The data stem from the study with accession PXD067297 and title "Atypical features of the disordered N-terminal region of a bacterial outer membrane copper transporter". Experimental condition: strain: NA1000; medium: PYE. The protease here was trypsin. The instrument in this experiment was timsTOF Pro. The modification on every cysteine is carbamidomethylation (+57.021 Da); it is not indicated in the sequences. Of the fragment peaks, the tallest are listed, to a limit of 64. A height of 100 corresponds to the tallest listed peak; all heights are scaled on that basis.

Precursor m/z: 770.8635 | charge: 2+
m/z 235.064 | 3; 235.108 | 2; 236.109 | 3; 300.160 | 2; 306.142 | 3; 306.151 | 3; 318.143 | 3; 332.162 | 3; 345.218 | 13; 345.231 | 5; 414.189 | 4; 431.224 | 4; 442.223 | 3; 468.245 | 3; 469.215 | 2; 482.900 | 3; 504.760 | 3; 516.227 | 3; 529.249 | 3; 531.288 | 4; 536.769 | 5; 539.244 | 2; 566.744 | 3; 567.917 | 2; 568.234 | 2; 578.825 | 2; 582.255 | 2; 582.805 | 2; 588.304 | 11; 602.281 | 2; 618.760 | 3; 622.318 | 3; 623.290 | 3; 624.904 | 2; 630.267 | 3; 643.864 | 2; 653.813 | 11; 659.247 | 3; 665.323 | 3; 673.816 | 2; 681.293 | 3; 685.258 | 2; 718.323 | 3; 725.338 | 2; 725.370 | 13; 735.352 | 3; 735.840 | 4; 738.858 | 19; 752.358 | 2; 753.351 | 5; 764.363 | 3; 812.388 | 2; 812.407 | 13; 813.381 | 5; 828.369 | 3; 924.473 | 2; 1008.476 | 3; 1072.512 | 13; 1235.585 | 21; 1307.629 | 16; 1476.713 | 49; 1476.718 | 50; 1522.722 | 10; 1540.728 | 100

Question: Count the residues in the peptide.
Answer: The peptide has 14 residues.

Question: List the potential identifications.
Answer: AYAYM[+15.9949]LSHGADGLR
Conf.: 99%

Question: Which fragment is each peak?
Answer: 345.231: y3, 531.288: y5, 588.304: y6, 725.370: y7, 812.407: y8, 1072.512: y10, 536.769: y10^2+, 1235.585: y11, 653.813: y12^2+, 735.352: y13^2+, 235.108: b2, 306.142: b3, 469.215: b4, 752.358: b7-64, 1540.728: parent

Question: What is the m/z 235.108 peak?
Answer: Ion: b2. m/z: 235.108. Corresponds to the first 2 residues (AY), charge 1+.

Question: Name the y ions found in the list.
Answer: y3, y5, y6, y7, y8, y10, y11, y12 and y13.

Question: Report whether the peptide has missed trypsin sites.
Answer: Missed cleavages: none.